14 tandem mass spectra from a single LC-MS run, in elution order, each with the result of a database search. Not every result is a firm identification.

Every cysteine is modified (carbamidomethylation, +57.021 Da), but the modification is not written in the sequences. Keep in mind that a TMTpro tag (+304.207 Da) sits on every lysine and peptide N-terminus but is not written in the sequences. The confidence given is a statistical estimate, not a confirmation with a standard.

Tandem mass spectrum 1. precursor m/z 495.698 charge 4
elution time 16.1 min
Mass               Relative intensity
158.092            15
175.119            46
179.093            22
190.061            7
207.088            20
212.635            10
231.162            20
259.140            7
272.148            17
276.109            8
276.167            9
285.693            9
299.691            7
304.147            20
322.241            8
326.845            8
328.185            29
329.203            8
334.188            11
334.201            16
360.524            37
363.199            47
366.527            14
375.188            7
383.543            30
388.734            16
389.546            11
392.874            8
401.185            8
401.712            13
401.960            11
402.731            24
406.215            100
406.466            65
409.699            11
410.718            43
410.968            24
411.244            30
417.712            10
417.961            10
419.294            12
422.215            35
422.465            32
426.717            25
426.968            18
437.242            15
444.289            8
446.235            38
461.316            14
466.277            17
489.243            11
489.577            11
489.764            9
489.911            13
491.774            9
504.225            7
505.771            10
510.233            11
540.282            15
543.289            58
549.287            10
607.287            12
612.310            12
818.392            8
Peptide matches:
1. RHS(ph)HS(ph)HS(ph)PM(ox)STR [probable, 95%]
Explained intensity: 29%
Backbone bonds with an ion: 7 of 11
Labelled peaks:
* 158.09 = y1-NH3
* 175.12 = y1
* 231.16 = b1^2
* 259.14 = y2-NH3
* 272.15 = y5-CH4SO^2
* 276.17 = y2
* 299.69 = b2^2
* 304.15 = y5^2
* 334.20 = b3-H3PO4^2
* 363.20 = y3
* 402.73 = b4-H3PO4^2
* 446.24 = y4-CH4SO
* 461.32 = b1
* 510.23 = y4
* 543.29 = y5-CH4SO
* 607.29 = y5

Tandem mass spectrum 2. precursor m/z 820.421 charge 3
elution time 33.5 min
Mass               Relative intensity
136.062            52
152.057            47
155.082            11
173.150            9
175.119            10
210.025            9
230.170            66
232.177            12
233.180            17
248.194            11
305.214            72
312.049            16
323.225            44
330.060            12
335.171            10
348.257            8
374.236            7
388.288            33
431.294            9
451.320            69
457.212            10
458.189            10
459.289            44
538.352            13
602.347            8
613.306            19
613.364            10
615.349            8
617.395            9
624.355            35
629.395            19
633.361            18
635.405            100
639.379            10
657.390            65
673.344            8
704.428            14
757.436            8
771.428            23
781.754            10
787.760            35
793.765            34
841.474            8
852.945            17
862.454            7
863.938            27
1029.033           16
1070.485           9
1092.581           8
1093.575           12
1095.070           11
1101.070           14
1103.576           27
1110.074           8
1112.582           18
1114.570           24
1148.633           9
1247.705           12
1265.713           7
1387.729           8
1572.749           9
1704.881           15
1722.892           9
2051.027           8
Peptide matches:
1. PGPTPSGT(ph)N(deam)VGSSGRSPSK [probable, 90%]
Explained intensity: 46%
Backbone bonds with an ion: 7 of 18
Labelled peaks:
* 305.21 = cleaved tag
* 431.29 = a2
* 451.32 = y1
* 459.29 = b2
* 538.35 = y2
* 617.40 = y3-H2O
* 624.36 = y10-H2O^2
* 629.40 = a4
* 633.36 = y10^2
* 635.41 = y3
* 639.38 = b4-H2O
* 657.39 = b4
* 704.43 = y4-H2O
* 787.76 = precursor-H3PO4^3
* 841.47 = b6
* 852.95 = y15-H3PO4^2
* 863.94 = b16-H3PO4^2
* 1148.63 = y9-H2O
* 1247.71 = y10-H2O
* 1265.71 = y10
* 1704.88 = y15-H3PO4

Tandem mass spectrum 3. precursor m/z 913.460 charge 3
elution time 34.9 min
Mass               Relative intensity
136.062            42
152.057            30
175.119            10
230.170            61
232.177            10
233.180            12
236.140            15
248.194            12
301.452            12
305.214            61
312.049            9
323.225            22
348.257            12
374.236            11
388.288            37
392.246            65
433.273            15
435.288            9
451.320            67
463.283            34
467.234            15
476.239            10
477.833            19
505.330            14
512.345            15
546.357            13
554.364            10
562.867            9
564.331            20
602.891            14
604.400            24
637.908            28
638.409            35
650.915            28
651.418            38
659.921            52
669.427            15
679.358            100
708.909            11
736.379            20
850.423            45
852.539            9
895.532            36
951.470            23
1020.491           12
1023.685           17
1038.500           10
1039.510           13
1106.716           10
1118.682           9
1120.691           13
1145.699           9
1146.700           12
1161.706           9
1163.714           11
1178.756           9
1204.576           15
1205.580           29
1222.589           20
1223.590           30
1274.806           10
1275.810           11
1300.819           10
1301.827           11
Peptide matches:
1. SATDGNTSTT(ph)PPTS(ph)AKK with an M+2 precursor [favoured, 80%]
2. SATDGNTST(ph)TPPTS(ph)AKK with an M+2 precursor [outside chance, 15%]
Labelled peaks (first sequence):
* 305.21 = cleaved tag
* 392.25 = b1
* 435.29 = a2
* 451.32 = y1
* 463.28 = b2
* 477.83 = y3^2
* 512.35 = y4-H3PO4^2
* 562.87 = y5-H3PO4^2
* 564.33 = b3
* 659.92 = y7-H3PO4^2
* 679.36 = b4
* 708.91 = y7^2
* 736.38 = b5
* 850.42 = b6
* 951.47 = b7
* 1020.49 = b8-H2O
* 1023.69 = y4-H3PO4
* 1038.50 = b8
* 1039.51 = b8 13C
* 1222.59 = b10-H3PO4
* 1223.59 = b10-H3PO4 13C

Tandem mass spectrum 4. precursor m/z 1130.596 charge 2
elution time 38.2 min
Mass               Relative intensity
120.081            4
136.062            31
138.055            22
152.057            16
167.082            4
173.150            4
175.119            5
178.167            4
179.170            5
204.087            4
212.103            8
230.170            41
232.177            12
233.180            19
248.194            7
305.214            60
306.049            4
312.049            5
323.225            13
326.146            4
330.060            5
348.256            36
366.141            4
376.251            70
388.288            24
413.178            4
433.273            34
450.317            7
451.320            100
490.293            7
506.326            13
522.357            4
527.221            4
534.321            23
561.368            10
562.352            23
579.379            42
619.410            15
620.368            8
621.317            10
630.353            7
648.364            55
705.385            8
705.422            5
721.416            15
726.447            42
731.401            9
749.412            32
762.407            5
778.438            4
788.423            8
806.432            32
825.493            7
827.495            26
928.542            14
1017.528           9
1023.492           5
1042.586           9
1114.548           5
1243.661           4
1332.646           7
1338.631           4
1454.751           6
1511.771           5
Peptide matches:
1. AGTNTGPNNSNTTFQK [secure, 99%]
Explained intensity: 70%
Backbone bonds with an ion: 13 of 15
Termini: one end was not made by the enzyme
Labelled peaks:
* 120.08 = immonium F
* 212.10 = PN internal
* 305.21 = cleaved tag
* 326.15 = PNN internal
* 348.26 = a1
* 376.25 = b1
* 413.18 = PNNS internal
* 433.27 = b2
* 451.32 = y1
* 506.33 = a3
* 527.22 = PNNSN internal
* 534.32 = b3
* 561.37 = y2-H2O
* 562.35 = y2-NH3
* 579.38 = y2
* 620.37 = a4
* 630.35 = b4-H2O
* 648.36 = b4
* 721.42 = a5
* 726.45 = y3
* 731.40 = b5-H2O
* 749.41 = b5
* 778.44 = a6
* 788.42 = b6-H2O
* 806.43 = b6
* 827.50 = y4
* 928.54 = y5
* 1017.53 = b8
* 1042.59 = y6
* 1114.55 = b9-NH3
* 1243.66 = y8
* 1332.65 = b11
* 1454.75 = y10
* 1511.77 = y11

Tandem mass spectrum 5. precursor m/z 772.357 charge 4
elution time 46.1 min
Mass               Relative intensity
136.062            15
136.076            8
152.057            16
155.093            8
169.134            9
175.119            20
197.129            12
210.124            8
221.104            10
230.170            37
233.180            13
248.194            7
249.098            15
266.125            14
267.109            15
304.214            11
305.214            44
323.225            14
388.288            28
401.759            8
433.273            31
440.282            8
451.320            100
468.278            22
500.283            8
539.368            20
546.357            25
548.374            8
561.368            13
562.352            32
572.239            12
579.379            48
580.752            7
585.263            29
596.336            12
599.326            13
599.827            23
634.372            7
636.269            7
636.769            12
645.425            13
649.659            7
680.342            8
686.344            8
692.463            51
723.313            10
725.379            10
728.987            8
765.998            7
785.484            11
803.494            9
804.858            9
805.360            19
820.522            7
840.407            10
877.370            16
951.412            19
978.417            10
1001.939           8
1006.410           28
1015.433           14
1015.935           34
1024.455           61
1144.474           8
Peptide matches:
1. YQEDS(ph)DPERSDYEEHQLQK with an M+2 precursor [probable, 85%]
2. YQEDSDPERS(ph)DYEEHQLQK with an M+2 precursor [outside chance, 10%]
Explained intensity: 51%
Backbone bonds with an ion: 8 of 18
Labelled peaks (first sequence):
* 136.08 = immonium Y
* 305.21 = cleaved tag
* 440.28 = a1
* 451.32 = y1
* 468.28 = b1
* 561.37 = y2-H2O
* 562.35 = y2-NH3
* 579.38 = y2
* 585.26 = PERSD internal
* 596.34 = b2
* 599.33 = y7-H2O^2
* 599.83 = y7-NH3^2
* 692.46 = y3
* 725.38 = b3
* 803.49 = y4-NH3
* 804.86 = b11-H3PO4^2
* 805.36 = b11-H3PO4^2 13C
* 820.52 = y4
* 840.41 = b4
* 1015.43 = b14-H3PO4^2
* 1015.94 = b14-H3PO4^2 13C
* 1024.46 = b6-H3PO4

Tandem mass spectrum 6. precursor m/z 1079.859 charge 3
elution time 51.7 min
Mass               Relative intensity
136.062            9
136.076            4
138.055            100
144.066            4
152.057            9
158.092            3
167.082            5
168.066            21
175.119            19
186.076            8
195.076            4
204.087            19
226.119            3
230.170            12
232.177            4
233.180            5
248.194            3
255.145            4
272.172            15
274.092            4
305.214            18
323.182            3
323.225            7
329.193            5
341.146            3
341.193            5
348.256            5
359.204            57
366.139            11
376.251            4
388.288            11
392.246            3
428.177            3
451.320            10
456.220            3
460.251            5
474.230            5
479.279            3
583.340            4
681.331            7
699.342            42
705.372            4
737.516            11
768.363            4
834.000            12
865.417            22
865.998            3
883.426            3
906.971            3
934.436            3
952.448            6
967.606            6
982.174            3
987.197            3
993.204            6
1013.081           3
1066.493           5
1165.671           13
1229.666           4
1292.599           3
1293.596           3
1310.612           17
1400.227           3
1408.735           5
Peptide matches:
1. KTEM(ox)DKS(ph)PFNSPS(ph)PQDSPR with an M+1 precursor [probable, 90%]
2. KTEM(ox)DKS(ph)PFNS(ph)PSPQDSPR with an M+1 precursor [outside chance, 10%]
Explained intensity: 45%
Backbone bonds with an ion: 8 of 18
Labelled peaks (first sequence):
* 158.09 = y1-NH3
* 175.12 = y1
* 255.15 = y2-NH3
* 272.17 = y2
* 305.21 = cleaved tag
* 341.15 = PQD internal
* 341.19 = y3-H2O
* 359.20 = y3
* 428.18 = PQDS internal
* 456.22 = y4-H2O
* 474.23 = y4
* 681.33 = y6-H2O
* 699.34 = y6
* 737.52 = b1
* 768.36 = y7-H3PO4
* 865.42 = y8-H3PO4
* 866.00 = b7-H3PO4^2
* 952.45 = y9-H3PO4
* 967.61 = b3
* 1066.49 = y10-H3PO4
* 1165.67 = b5-CH4SO
* 1229.67 = b5
* 1310.61 = y12-H3PO4

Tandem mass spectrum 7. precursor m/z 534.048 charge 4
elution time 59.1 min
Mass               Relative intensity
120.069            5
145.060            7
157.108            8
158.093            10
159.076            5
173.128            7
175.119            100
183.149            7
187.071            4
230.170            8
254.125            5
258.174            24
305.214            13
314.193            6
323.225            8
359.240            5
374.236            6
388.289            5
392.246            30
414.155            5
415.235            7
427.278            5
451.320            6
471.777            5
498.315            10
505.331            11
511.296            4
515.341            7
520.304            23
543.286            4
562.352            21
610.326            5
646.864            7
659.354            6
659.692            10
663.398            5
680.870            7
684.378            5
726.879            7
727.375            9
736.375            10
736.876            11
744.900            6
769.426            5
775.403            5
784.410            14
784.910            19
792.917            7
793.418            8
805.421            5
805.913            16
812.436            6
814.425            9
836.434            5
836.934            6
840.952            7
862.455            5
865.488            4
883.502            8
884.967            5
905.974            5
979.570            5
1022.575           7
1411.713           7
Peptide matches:
1. SIGTCNRPLGAGEALRR with an M+1 precursor [secure, 99%]
Explained intensity: 63%
Backbone bonds with an ion: 11 of 16
Labelled peaks:
* 157.11 = y1-H2O
* 158.09 = y1-NH3
* 159.08 = GT internal
* 175.12 = y1
* 187.07 = GE internal
* 258.17 = y4^2
* 305.21 = cleaved tag
* 314.19 = y2-NH3
* 392.25 = b1
* 415.24 = y8^2
* 427.28 = y3-NH3
* 471.78 = y9^2
* 498.32 = y4-NH3
* 505.33 = b2
* 511.30 = y10-H2O^2
* 515.34 = y4
* 520.30 = y10^2
* 543.29 = y15^3
* 562.35 = b3
* 646.86 = y12-NH3^2
* 663.40 = b4
* 680.87 = b10^2
* 684.38 = y6-NH3
* 726.88 = y13-NH3^2
* 727.38 = y13-NH3^2 13C
* 744.90 = b12^2
* 805.42 = b5-H2O
* 805.91 = y15-NH3^2
* 812.44 = y8-NH3
* 814.43 = y15^2
* 862.46 = y16-NH3^2
* 1022.58 = y10-NH3

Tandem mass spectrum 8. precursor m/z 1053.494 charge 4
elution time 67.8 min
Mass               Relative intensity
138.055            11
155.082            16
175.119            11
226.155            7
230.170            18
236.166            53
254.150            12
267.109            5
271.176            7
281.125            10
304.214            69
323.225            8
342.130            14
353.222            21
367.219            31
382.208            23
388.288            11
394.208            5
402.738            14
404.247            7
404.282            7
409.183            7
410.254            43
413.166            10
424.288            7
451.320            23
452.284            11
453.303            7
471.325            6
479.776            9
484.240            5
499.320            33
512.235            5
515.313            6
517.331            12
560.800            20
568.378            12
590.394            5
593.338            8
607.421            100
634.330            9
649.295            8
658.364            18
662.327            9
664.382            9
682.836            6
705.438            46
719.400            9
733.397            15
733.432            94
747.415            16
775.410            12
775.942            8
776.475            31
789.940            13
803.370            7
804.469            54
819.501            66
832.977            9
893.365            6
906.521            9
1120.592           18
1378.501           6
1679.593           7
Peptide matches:
1. M(ox)LPHAPGVQMQAIPEDAVHEDSGDEDGEDPDKR with an M+1 precursor [outside chance, 20%]
2. M(ox)LPHAPGVQMQ(deam)AIPEDAVHEDSGDEDGEDPDKR [outside chance, 15%]
3. M(ox)LPHAPGVQ(deam)MQAIPEDAVHEDSGDEDGEDPDKR [outside chance, 15%]
4. MLPHAP(ox)GVQMQAIPEDAVHEDSGDEDGEDPDKR with an M+1 precursor [outside chance, 5%]
Labelled peaks (first sequence):
* 175.12 = y1
* 254.15 = PGV internal
* 304.21 = y2^2
* 342.13 = PED internal
* 382.21 = PGVQ internal
* 410.25 = y4^2
* 413.17 = PEDA internal
* 512.24 = PEDAV internal
* 560.80 = y7^2
* 590.39 = y2-NH3
* 607.42 = y2
* 649.30 = PEDAVH internal
* 682.84 = y9^2
* 803.37 = y12-H2O^2
* 819.50 = y4
* 1120.59 = y7

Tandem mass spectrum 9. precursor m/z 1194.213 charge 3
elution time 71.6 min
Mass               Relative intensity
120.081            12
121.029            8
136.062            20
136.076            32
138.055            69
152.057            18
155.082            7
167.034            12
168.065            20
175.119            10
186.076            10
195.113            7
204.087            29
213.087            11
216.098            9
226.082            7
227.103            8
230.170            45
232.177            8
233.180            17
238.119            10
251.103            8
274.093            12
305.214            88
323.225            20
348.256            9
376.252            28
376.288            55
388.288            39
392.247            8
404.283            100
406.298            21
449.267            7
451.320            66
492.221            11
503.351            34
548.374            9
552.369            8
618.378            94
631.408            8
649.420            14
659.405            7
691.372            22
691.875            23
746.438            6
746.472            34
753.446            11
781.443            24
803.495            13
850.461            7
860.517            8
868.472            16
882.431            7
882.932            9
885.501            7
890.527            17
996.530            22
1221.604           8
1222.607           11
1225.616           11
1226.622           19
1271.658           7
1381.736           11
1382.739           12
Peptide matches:
1. VVDYSQFQESDDADEDY(ph)GRDSGPPAK with an M+2 precursor [favoured, 65%]
2. VVDYSQFQES(ph)DDADEDYGRDSGPPAK with an M+2 precursor [outside chance, 20%]
3. VVDYSQFQESDDADEDYGRDS(ph)GPPAK with an M+2 precursor [outside chance, 5%]
Labelled peaks (first sequence):
* 120.08 = immonium F
* 136.08 = immonium Y
* 305.21 = cleaved tag
* 376.29 = a1
* 404.28 = b1
* 451.32 = y1
* 503.35 = b2
* 618.38 = b3
* 753.45 = a4
* 781.44 = b4
* 850.46 = b5-H2O
* 860.52 = y6
* 868.47 = b5
* 996.53 = b6
* 1271.66 = b8

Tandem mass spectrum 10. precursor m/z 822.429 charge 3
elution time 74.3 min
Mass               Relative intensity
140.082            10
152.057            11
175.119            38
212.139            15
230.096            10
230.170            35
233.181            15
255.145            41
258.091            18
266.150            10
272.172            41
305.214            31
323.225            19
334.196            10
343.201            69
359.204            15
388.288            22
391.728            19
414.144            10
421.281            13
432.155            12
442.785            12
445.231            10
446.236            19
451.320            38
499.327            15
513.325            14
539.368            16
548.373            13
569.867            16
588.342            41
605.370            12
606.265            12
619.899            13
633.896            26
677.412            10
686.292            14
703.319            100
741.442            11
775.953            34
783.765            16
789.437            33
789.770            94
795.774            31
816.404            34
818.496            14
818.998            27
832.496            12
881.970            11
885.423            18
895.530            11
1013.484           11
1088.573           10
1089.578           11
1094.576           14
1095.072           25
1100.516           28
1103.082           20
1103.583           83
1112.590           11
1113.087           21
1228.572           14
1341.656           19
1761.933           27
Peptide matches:
1. GSRPPLILQSQS(ph)LPCSSPR with an M+1 precursor [secure, 99%]
Explained intensity: 60%
Backbone bonds with an ion: 13 of 18
Labelled peaks:
* 175.12 = y1
* 230.10 = PC-CO internal
* 255.15 = y2-NH3
* 258.09 = PC internal
* 272.17 = y2
* 305.21 = cleaved tag
* 343.20 = b4-NH3^2
* 359.20 = y3
* 391.73 = b5-NH3^2
* 421.28 = PPLI internal
* 432.16 = PCSS internal
* 446.24 = y4
* 513.33 = b7^2
* 569.87 = b8^2
* 588.34 = b3-NH3
* 605.37 = b3
* 606.27 = y5
* 633.90 = b9^2
* 677.41 = b10^2
* 686.29 = y6-NH3
* 703.32 = y6
* 741.44 = b11^2
* 775.95 = b12-H3PO4^2
* 789.44 = precursor-H3PO4^3
* 789.77 = precursor-H3PO4^3 13C
* 816.40 = y7
* 832.50 = b13-H3PO4^2
* 885.42 = y8-H3PO4
* 895.53 = b6-NH3
* 1013.48 = y9-H3PO4
* 1100.52 = y10-H3PO4
* 1228.57 = y11-H3PO4
* 1341.66 = y12-H3PO4

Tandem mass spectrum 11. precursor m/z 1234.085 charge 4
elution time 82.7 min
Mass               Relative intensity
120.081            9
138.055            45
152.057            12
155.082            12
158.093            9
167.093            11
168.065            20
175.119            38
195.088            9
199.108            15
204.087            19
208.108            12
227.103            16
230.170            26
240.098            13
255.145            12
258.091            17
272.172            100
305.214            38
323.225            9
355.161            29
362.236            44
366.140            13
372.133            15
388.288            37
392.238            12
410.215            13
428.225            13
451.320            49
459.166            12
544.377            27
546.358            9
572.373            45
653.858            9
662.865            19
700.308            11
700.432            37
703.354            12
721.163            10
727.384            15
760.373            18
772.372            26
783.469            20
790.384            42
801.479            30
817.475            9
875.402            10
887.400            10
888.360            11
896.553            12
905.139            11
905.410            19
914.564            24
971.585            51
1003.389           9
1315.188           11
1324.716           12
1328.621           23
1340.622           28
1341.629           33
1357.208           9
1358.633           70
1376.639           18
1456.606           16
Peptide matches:
1. GPIQTLGHTDESASDKGPTQM(ox)PCNSLQPEQVDSFQSS(ph)PR with an M+2 precursor [favoured, 75%]
2. GPIQTLGHTDESASDKGPTQM(ox)PCNSLQPEQVDSFQS(ph)SPR with an M+2 precursor [outside chance, 10%]
Labelled peaks (first sequence):
* 120.08 = immonium F
* 155.08 = GP internal
* 158.09 = y1-NH3
* 167.09 = GH-CO internal
* 175.12 = y1
* 195.09 = GH internal
* 199.11 = PT internal
* 227.10 = PE internal
* 255.15 = y2-NH3
* 258.09 = PC internal
* 272.17 = y2
* 305.21 = cleaved tag
* 355.16 = QPE internal
* 362.24 = b1
* 372.13 = PCN internal
* 428.23 = y4-H3PO4
* 459.17 = PCNS internal
* 544.38 = a3
* 572.37 = b3
* 653.86 = b10-H2O^2
* 662.87 = b10^2
* 700.31 = PCNSLQ internal
* 700.43 = b4
* 703.35 = y6-H3PO4
* 727.38 = b11^2
* 783.47 = b5-H2O
* 790.38 = y7-H3PO4
* 801.48 = b5
* 888.36 = y7
* 896.55 = b6-H2O
* 905.41 = y8-H3PO4
* 914.56 = b6
* 971.59 = b7
* 1003.39 = y8
* 1315.19 = b20^2
* 1324.72 = b10
* 1358.63 = y12-H3PO4
* 1456.61 = y12

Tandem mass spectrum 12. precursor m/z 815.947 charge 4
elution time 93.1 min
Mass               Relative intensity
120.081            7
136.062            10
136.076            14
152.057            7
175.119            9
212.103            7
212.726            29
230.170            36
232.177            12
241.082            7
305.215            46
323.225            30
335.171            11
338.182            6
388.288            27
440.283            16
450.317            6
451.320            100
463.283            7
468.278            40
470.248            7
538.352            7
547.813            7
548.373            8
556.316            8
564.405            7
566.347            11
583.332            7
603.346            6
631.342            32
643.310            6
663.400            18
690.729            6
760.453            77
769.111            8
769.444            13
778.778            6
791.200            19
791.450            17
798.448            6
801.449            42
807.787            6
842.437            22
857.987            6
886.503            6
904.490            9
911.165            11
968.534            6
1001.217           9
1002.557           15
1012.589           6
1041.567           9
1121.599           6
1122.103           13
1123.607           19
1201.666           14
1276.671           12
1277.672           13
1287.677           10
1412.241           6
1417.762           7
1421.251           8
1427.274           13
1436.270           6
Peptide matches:
1. YYPGGPPTPRPLLPTRPPAS(ph)PPDK with an M+1 precursor [favoured, 65%]
2. YYPGGPPT(ph)PRPLLPTRPPASPPDK with an M+1 precursor [outside chance, 15%]
3. YYPGGPPTPRPLLPT(ph)RPPASPPDK with an M+1 precursor [outside chance, 5%]
Labelled peaks (first sequence):
* 136.08 = immonium Y
* 212.10 = PGG internal
* 305.22 = cleaved tag
* 440.28 = a1
* 451.32 = y1
* 468.28 = b1
* 547.81 = y8-H3PO4^2
* 566.35 = y2
* 603.35 = a2
* 631.34 = b2
* 663.40 = y3
* 760.45 = y4
* 791.20 = precursor-H3PO4^4
* 791.45 = precursor-H3PO4^4 13C
* 842.44 = b5
* 1201.67 = b20-H3PO4^2

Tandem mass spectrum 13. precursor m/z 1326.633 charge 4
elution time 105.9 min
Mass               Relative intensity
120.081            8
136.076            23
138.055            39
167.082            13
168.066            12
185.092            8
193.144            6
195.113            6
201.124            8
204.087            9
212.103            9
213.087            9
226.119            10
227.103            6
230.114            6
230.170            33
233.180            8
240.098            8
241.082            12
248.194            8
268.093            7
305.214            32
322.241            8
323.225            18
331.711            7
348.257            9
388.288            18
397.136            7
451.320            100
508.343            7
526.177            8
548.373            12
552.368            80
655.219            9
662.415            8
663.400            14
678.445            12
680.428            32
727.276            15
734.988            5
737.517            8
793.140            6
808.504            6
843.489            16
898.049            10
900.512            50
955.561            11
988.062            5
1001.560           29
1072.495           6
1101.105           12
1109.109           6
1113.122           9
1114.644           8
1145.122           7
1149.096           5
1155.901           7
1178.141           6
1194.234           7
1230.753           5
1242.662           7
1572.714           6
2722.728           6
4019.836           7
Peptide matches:
1. KKGELM(ox)ENDQDAMEYS(ph)S(ph)EEEEVDLQTALTGYQTK with an M+1 precursor [outside chance, 20%]
2. KKGELM(ox)ENDQDAMEYS(ph)SEEEEVDLQT(ph)ALTGYQTK with an M+1 precursor [outside chance, 15%]
3. KKGELM(ox)ENDQDAMEYSS(ph)EEEEVDLQT(ph)ALTGYQTK with an M+1 precursor [outside chance, 15%]
4. KKGELM(ox)ENDQDAMEY(ph)S(ph)SEEEEVDLQTALTGYQTK with an M+1 precursor [outside chance, 10%]
Labelled peaks (first sequence):
* 136.08 = immonium Y
* 212.10 = QT-H2O internal
* 230.11 = QT internal
* 305.21 = cleaved tag
* 331.71 = y3-H2O^2
* 451.32 = y1
* 552.37 = y2
* 662.42 = y3-H2O
* 663.40 = y3-NH3
* 678.45 = b4^2
* 680.43 = y3
* 734.99 = b5^2
* 737.52 = b1
* 808.50 = b6^2
* 843.49 = y4
* 900.51 = y5
* 1001.56 = y6
* 1109.11 = b11^2
* 1114.64 = y7
* 4019.84 = b26-H3PO4

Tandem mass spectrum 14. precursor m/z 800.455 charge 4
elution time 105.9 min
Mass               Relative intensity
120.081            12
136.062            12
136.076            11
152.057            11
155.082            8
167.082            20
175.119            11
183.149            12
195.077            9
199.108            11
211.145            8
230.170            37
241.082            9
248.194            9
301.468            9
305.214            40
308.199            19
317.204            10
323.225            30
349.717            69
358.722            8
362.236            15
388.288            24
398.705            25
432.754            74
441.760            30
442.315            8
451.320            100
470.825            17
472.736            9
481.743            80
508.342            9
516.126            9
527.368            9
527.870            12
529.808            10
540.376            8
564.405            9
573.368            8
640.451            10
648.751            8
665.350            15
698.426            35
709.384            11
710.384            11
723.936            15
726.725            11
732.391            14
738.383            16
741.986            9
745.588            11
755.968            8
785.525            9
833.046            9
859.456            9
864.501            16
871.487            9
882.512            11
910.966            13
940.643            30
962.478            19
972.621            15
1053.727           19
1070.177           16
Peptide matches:
1. GPRT(ph)PS(ph)PPPPILEDIILGKK with an M+1 precursor [secure, 99%]
Explained intensity: 51%
Backbone bonds with an ion: 9 of 19
Labelled peaks:
* 183.15 = PI-CO internal
* 211.15 = PI internal
* 305.21 = cleaved tag
* 308.20 = b3^2
* 349.72 = b4-H3PO4^2
* 362.24 = b1
* 398.71 = b4^2
* 442.32 = y2^2
* 451.32 = y1
* 470.83 = y3^2
* 481.74 = b6-H3PO4^2
* 527.37 = y4^2
* 527.87 = y4^2 13C
* 640.45 = y6^2
* 648.75 = y12^3
* 665.35 = PPILED internal
* 698.43 = b4-H3PO4
* 732.39 = b11-H3PO4^2
* 910.97 = b14-H3PO4^2
* 940.64 = y3
* 962.48 = b6-H3PO4
* 972.62 = y12^2
* 1053.73 = y4

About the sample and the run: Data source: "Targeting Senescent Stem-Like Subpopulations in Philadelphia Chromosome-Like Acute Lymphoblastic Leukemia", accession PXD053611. Sample origin: Mus musculus. Sample details: run type: fraction series; material: leukemia cells from xenograft; health: CRLF2-rearranged Ph-like B-cell acute lymphoblastic leukemia; treatment: ruxolitinib in vivo; extract: TiO2 phosphopeptide enrichment; mixed channels: ruxolitinib 0, 3, 7, 28, 56 days in two xenograft models; fraction: 15. Enzyme: trypsin. The spectra come from Q Exactive HF, and fragmentation was by HCD.